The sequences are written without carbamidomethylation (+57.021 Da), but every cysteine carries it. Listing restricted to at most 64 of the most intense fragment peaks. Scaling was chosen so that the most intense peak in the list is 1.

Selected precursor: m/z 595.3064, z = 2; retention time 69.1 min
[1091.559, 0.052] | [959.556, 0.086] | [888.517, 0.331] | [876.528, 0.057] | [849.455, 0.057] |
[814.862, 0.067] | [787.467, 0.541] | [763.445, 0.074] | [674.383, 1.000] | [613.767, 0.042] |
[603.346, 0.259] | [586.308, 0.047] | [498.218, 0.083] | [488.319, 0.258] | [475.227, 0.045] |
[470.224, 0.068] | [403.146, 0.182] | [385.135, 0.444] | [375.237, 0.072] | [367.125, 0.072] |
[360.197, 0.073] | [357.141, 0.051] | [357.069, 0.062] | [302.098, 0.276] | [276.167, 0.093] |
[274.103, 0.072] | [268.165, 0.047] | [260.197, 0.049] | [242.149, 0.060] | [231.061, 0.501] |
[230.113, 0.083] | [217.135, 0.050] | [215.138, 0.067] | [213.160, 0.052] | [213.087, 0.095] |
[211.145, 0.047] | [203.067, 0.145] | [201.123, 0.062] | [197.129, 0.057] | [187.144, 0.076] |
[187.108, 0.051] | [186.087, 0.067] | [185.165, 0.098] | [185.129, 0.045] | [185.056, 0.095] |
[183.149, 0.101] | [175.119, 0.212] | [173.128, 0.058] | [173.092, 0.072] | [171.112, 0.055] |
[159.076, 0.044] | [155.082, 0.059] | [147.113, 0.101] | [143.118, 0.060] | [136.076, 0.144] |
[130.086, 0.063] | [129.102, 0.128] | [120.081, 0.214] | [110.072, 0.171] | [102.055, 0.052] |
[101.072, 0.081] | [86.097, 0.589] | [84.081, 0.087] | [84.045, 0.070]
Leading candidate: DDATIADLVTR - near certain, 99%
PTMs: none
Chemical formula: C49H84N14O20
Monoisotopic mass: 1188.5986 Da
Precursor error: -0.3 ppm
Share of listed intensity explained: 68%
Bonds covered: 9 of 10
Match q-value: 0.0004
Precursor neutral mass: 1188.598 Da
Residues whose order the peaks leave open: none
Fragment matches: 175.12 is y_1; 276.17 is y_2; 375.24 is y_3; 488.32 is y_4; 603.35 is y_5; 674.38 is y_6; 787.47 is y_7; 888.52 is y_8; 959.56 is y_9; 231.06 is b_2; 302.10 is b_3; 403.15 is b_4; 385.14 is b_4-H2O; 498.22 is b_5-H2O; 203.07 is a_2; 274.10 is a_3; 586.31 is p-H2O++; 155.08 is internal AT-H2O; 173.09 is internal AT; 173.13 is internal VT-CO; 185.13 is internal IA; 185.17 is internal LV-CO; 187.14 is internal TI-CO; 197.13 is internal TI-H2O; 201.12 is internal VT; 213.16 is internal LV; 215.14 is internal TI; 86.10 is Imm-L/I

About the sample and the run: The biological source of the sample is Methylocystis hydrogenophila. Protease for the digest: trypsin. The peptides were measured on Q Exactive.